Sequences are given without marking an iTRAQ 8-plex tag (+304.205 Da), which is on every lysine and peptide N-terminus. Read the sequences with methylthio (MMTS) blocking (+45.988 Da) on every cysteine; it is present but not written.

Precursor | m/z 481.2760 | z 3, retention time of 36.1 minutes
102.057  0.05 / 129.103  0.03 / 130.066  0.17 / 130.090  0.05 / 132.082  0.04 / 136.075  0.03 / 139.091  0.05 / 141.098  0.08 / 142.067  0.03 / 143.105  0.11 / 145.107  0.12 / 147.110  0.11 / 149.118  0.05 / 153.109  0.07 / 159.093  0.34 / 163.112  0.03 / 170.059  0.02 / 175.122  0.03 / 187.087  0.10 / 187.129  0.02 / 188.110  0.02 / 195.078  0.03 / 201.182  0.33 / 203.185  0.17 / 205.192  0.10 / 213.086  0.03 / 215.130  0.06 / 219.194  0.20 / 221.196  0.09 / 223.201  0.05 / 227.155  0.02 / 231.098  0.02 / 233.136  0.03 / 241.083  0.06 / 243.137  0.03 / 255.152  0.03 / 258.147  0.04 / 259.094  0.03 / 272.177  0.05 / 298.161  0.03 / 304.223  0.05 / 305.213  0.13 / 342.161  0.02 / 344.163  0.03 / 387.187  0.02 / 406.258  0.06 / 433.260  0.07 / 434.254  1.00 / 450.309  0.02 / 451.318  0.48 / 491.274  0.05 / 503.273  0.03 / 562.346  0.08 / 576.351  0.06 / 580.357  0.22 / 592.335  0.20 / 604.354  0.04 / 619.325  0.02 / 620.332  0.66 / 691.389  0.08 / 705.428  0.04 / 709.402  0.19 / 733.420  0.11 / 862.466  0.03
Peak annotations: b(3) (620.332) | y(1) (451.318) | y(2) (580.357) | a(3) (592.335) | y(3) (709.402) | tag ion (305.213) | b(4) (733.420) | y(3)-H2O (691.389) | y(2)-H2O (562.346) | a(4) (705.428) | b(5) (862.466)
Rank 1: MPSIEEK, probability 90%
Modifications: only the fixed ones | Molecular formula: C49[13C]14H108N14[15N]2O19S | Matched intensity: 34% | Protein match: Zinc finger protein 462 (ZNF462, Q96JM2) | Residues: 2463-2469 | Protein's organism: Homo sapiens | Neutral mass: 1440.806 Da | Stretches of unproven order: M1-S3

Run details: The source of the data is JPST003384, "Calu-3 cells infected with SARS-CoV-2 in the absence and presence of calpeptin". The sample was obtained from Homo sapiens. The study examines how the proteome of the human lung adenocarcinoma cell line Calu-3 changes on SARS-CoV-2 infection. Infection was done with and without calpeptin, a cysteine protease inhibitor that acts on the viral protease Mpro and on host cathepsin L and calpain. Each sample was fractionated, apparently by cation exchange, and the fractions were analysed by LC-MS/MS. Digestion enzyme: trypsin. The instrument was TripleTOF 5600.